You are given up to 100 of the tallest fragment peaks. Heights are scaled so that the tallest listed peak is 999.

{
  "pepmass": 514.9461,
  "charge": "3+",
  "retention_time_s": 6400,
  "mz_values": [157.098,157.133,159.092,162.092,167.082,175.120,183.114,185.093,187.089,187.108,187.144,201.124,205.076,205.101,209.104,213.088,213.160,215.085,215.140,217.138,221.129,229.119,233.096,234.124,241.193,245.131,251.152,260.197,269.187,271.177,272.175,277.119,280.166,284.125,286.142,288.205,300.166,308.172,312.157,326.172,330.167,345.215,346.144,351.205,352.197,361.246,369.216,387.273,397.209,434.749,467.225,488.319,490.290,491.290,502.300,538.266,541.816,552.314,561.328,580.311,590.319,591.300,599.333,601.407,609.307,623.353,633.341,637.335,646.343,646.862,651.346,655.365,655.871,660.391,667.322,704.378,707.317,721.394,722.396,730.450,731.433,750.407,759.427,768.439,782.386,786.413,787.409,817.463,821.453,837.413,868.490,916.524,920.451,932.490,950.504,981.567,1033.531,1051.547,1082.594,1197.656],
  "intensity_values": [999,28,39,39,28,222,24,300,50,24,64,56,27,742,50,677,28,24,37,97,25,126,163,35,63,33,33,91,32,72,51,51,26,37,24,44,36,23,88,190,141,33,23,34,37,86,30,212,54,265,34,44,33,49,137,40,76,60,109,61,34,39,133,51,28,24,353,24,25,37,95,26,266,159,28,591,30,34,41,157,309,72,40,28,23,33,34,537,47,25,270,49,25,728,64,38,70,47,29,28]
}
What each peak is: 260.197 is y2, 361.246 is y3, 490.290 is y4, 561.328 is y5, 660.391 is y6, 731.433 is y7, 868.490 is y8, 434.749 is y8^2, 981.567 is y9, 491.290 is y9^2, 541.816 is y10^2, 1197.656 is y11, 599.333 is y11^2, 655.871 is y12^2, 721.394 is y13^2, 233.096 is b2, 590.319 is y11-18^2, 646.862 is y12-18^2, 215.085 is b2-18, 205.101 is a2, 308.172 is HAV internal, 312.157 is LDT-18 internal, 330.167 is LDT internal, 352.197 is TLH internal, 467.225 is DTLH internal
Plausible peptides:
  TMLDTLHAVAETLK	secure, 99%
Modifications: none; Precursor error: +2.7 ppm; Matched intensity: 30%; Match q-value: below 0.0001
Another precursor seems to contribute: LWELLLSR/2 at m/z 515.31, with 175.120 is y1, 488.319 is y4, 601.407 is y5, 730.450 is y6, 916.524 is y7

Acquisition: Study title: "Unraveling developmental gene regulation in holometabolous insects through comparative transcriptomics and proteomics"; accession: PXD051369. The analysed material came from Bombyx mori. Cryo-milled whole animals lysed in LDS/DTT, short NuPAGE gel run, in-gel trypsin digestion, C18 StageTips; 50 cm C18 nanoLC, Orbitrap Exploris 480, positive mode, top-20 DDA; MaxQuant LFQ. Peptides were generated by digestion with trypsin. MS/MS on Orbitrap Exploris 480, fragmentation by HCD.